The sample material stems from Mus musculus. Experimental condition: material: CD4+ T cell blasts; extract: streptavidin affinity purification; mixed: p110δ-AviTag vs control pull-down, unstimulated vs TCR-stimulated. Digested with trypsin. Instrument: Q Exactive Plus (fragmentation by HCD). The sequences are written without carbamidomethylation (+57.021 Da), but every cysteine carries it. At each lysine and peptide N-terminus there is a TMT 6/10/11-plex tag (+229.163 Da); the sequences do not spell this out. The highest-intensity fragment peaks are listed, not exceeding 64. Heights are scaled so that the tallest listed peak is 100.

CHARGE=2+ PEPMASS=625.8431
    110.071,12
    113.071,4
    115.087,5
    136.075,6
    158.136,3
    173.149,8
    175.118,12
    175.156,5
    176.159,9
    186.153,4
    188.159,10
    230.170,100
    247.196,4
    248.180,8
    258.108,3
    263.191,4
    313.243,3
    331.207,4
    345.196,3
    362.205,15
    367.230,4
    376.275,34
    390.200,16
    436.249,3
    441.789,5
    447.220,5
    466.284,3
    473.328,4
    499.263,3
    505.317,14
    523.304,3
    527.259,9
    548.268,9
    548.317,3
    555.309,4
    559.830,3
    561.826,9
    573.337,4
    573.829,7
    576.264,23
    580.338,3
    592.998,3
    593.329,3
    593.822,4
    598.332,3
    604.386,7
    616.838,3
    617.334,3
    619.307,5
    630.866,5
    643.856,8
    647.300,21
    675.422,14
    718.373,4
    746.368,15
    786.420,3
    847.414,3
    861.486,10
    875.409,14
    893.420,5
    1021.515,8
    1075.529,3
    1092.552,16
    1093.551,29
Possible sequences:
1. CGEAVEK: confident, 99%
Elemental formula: C47[13C]8H93N11[15N]2O17S
Calculated mass: 1249.6742 Da
Error: -2.1 ppm
Explained intensity: 55%
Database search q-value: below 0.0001
Source protein: Dedicator of cytokinesis protein 8 (Dock8, Q8C147)
Location: 2025-2031
What each peak is:
376.275 y1
505.317 y2
604.386 y3
675.422 y4
861.486 y6
390.200 b1
447.220 b2
576.264 b3
647.300 b4
746.368 b5
875.409 b6
362.205 a1
548.268 a3
619.307 a4
718.373 a5
847.414 a6
616.838 precursor-H2O++
617.334 precursor-NH3++
258.108 int. GEA
230.170 cleaved tag